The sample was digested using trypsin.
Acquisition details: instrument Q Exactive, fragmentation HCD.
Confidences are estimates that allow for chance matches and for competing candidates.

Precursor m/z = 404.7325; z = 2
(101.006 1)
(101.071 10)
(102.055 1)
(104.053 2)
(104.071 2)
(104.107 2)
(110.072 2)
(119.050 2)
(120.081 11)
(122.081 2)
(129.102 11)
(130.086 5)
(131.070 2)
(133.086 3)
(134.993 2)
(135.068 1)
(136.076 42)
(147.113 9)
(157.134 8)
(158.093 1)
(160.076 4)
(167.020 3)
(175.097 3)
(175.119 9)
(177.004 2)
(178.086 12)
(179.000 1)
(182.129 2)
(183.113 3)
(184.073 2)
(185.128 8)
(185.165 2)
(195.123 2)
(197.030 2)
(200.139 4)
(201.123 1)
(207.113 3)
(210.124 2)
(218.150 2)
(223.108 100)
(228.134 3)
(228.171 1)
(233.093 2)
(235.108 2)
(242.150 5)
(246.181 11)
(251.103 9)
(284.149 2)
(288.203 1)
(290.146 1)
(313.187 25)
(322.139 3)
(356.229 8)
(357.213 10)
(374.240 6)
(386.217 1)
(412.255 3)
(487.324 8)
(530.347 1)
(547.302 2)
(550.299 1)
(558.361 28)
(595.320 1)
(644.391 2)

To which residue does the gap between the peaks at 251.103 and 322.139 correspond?
Here the gap is 71.036, a match for alanine (A) with its residue mass of 71.037.

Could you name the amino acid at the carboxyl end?
Lysine, written K.

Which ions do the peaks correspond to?
147.113 (y1) | 246.181 (y2) | 374.240 (y3) | 487.324 (y4) | 558.361 (y5) | 251.103 (b2) | 322.139 (b3) | 129.102 (y1-H2O) | 130.086 (y1-NH3) | 228.171 (y2-H2O) | 356.229 (y3-H2O) | 357.213 (y3-NH3) | 233.093 (b2-H2O) | 223.108 (a2) | 157.134 (int. AI-CO) | 185.128 (int. AI) | 200.139 (int. QV-CO) | 207.113 (int. YA-CO) | 228.134 (int. QV) | 235.108 (int. YA) | 242.150 (int. IQ) | 313.187 (int. AIQ) | 412.255 (int. AIQV) | 101.071 (imm(Q)) | 136.076 (imm(Y))

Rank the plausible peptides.
1) SYAIQVK | near certain, 98%

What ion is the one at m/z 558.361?
m/z 558.361: y5, the last 5 residues (AIQVK), charge 1+.

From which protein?
Receptor protein-tyrosine kinase (A0A1I8GUD0), residues 2298 to 2304 (shared; other genes: 3).

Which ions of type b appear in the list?
b2 and b3.